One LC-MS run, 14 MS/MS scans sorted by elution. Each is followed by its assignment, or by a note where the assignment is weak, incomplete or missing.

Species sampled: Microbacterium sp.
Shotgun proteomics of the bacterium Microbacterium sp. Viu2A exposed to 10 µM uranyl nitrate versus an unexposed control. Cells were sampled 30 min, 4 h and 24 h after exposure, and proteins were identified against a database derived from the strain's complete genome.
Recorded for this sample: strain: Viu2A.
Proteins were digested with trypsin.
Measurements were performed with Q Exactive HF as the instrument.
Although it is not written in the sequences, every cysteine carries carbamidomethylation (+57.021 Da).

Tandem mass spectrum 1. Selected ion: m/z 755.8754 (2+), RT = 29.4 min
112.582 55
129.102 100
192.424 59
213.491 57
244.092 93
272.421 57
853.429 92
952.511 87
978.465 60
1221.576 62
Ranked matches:
  DQSDLVYKNETAK (prob. 0.90)
Mods: none
Stretches of unproven order: D1-Q2, S3-L5, Y7-K13
Fragment ions: 129.102 y1-H2O; 244.092 b2; 853.429 y7; 952.511 y8

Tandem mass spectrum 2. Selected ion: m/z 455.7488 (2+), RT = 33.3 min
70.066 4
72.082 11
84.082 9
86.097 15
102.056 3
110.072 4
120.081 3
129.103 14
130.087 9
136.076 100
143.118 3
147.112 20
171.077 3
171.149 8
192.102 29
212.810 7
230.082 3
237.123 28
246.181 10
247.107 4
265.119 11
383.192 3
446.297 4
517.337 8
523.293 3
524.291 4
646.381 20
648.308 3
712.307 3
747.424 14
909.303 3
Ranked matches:
  YTEASLVK (prob. 0.99)
Mods: none
Stretches of unproven order: S5-L6
Fragment ions: 72.082 imm. V; 84.082 imm. K-NH3; 86.097 imm. L/I; 102.056 imm. E; 129.103 y1-H2O; 130.087 y1-NH3; 136.076 imm. Y; 147.112 y1; 237.123 a2; 246.181 y2; 247.107 b2-H2O; 265.119 b2; 446.297 y4; 517.337 y5; 646.381 y6; 747.424 y7

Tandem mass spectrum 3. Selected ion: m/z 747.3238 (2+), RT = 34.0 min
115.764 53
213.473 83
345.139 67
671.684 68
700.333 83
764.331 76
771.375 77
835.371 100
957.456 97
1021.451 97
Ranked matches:
  TGDAQWAAGDQM(+15.99)AR (prob. 0.90)
Mods: oxidation on M12
Stretches of unproven order: T1-A4, A8-R14
Fragment ions: 345.139 b4; 700.333 y7-CH4SO; 764.331 y7; 771.375 y8-CH4SO; 835.371 y8; 957.456 y9-CH4SO; 1021.451 y9

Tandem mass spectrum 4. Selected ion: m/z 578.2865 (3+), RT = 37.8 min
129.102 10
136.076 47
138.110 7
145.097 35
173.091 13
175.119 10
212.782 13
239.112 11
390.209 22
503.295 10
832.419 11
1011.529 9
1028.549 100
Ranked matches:
  ATYMTHPVSNQLSQR (prob. 0.90)
Mods: none
Stretches of unproven order: A1-T2, Y3-H6, P7-V8, S9-Q11, S13-Q14
Fragment ions: 136.076 imm. Y; 145.097 a2; 173.091 b2; 175.119 y1; 239.112 internal TH; 390.209 y3; 503.295 y4; 832.419 y7; 1011.529 y9-NH3; 1028.549 y9

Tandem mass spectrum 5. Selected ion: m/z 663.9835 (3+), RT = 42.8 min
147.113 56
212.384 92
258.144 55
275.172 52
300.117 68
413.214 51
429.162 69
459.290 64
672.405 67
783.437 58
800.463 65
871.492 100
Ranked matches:
  TDNTSTPSDEAAQNVALQK (prob. 0.90)
Mods: none
Stretches of unproven order: T1-A11, N14-V15, A16-L17
Fragment ions: 147.113 y1; 258.144 y2-NH3; 275.172 y2; 300.117 internal PSD; 413.214 internal AQNV; 429.162 internal PSDE; 459.290 y4; 672.405 y6; 783.437 y7-NH3; 800.463 y7; 871.492 y8

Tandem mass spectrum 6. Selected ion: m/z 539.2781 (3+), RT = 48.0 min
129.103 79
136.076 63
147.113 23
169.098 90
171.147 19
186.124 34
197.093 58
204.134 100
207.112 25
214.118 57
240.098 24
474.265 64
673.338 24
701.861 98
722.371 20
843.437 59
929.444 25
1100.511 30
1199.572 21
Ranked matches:
  VNPGNIREFDGNVGK (prob. 0.90)
Mods: none
Stretches of unproven order: V1-N2, P3-D10, N12-V13
Fragment ions: 129.103 y1-H2O; 147.113 y1; 186.124 a2; 197.093 b2-NH3; 204.134 y2; 214.118 b2; 474.265 y5; 701.861 y13(2+); 1199.572 b11

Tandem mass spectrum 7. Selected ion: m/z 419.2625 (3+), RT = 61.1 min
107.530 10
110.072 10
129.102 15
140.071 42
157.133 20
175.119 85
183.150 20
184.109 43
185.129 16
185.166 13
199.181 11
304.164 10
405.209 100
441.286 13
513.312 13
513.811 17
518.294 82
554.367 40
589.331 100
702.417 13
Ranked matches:
  LKQLALALTER (prob. 0.99)
Mods: none
Stretches of unproven order: L1-A5
Fragment ions: 157.133 internal LA-CO; 175.119 y1; 185.129 internal LA; 304.164 y2; 405.209 y3; 441.286 internal KQLA; 518.294 y4; 554.367 b5; 589.331 y5; 702.417 y6

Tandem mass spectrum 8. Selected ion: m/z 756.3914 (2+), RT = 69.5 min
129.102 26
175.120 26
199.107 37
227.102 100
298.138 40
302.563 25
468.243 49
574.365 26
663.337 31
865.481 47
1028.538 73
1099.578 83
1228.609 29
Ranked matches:
  VSPEAYNAVIGTYK (prob. 0.90)
Mods: none
Stretches of unproven order: V1-S2, N7-I10, G11-K14
Fragment ions: 129.102 y1-H2O; 199.107 internal PE-CO; 227.102 internal PE; 298.138 internal PEA; 468.243 y4; 663.337 y12(2+); 865.481 y8; 1028.538 y9; 1099.578 y10; 1228.609 y11

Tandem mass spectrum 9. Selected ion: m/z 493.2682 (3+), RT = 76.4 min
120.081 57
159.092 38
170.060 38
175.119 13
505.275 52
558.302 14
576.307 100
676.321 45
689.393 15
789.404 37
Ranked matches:
  WGRFELLATQTR (prob. 0.90)
Mods: none
Stretches of unproven order: W1-E5, T9-T11
Fragment ions: 120.081 imm. F; 159.092 imm. W; 175.119 y1; 505.275 y4; 558.302 y5-H2O; 576.307 y5; 676.321 b5; 689.393 y6; 789.404 b6

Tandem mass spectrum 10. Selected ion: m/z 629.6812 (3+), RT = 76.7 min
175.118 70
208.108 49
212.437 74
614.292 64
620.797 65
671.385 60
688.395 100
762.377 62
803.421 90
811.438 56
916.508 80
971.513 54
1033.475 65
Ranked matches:
  RVLTSGGASAAIDGIETLR (prob. 0.90)
Mods: none
Stretches of unproven order: R1-G7, A8-A11, G14-L18
Fragment ions: 175.118 y1; 671.385 b7; 688.395 y6; 803.421 y7; 811.438 b9-H2O; 916.508 y8; 971.513 b11

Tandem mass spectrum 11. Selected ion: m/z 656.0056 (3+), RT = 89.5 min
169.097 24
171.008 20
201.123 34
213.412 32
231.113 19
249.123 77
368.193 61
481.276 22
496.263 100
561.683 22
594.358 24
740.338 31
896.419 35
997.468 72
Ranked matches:
  EFPAAQILVTGVEDPHSR (prob. 0.60)
Fragment ions: 169.097 internal PA; 201.123 internal VT; 249.123 a2; 368.193 internal PAAQ; 481.276 internal PAAQI; 496.263 y4; 594.358 internal PAAQIL; 740.338 y6; 896.419 y8; 997.468 y9

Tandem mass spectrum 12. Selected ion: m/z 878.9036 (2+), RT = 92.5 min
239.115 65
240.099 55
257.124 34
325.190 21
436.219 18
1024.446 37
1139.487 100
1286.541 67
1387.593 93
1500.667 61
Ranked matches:
  QQITFDECANDLFR (prob. 0.90)
Mods: only the fixed ones
Stretches of unproven order: E7-R14
Fragment ions: 239.115 b2-H2O; 240.099 b2-NH3; 257.124 b2; 1024.446 y8; 1139.487 y9; 1286.541 y10; 1387.593 y11; 1500.667 y12

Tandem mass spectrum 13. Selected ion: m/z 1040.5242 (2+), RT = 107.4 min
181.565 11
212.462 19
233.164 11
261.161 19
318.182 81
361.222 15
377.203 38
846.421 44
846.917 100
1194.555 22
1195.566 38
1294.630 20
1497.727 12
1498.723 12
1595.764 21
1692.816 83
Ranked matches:
  LFGAPPGFVGFEEGGQLTEK (prob. 0.90)
Mods: none
Stretches of unproven order: L1-F2, G7-V9, G10-L17, T18-K20
Fragment ions: 233.164 a2; 261.161 b2; 318.182 b3; 377.203 y3; 846.421 y16(2+); 1194.555 y11; 1497.727 y14; 1498.723 y14 M+1

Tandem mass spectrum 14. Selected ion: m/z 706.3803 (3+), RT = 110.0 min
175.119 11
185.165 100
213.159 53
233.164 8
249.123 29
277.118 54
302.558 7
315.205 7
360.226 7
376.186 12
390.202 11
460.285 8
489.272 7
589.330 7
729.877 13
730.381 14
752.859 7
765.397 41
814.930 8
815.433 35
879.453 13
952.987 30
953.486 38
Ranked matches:
  VLFEVAGVDEELAREALTR (prob. 0.90)
Mods: none
Stretches of unproven order: V1-L2, G7-R14, A16-T18
Fragment ions: 175.119 y1; 185.165 a2; 213.159 b2; 249.123 internal FE-CO; 277.118 internal FE; 360.226 b3; 376.186 internal FEV; 390.202 internal LFE; 460.285 y4; 489.272 b4; 589.330 y5; 729.877 y13(2+); 730.381 y13(2+) M+1; 765.397 y14(2+); 814.930 y15(2+); 879.453 y16(2+); 952.987 y17(2+); 953.486 y17(2+) M+1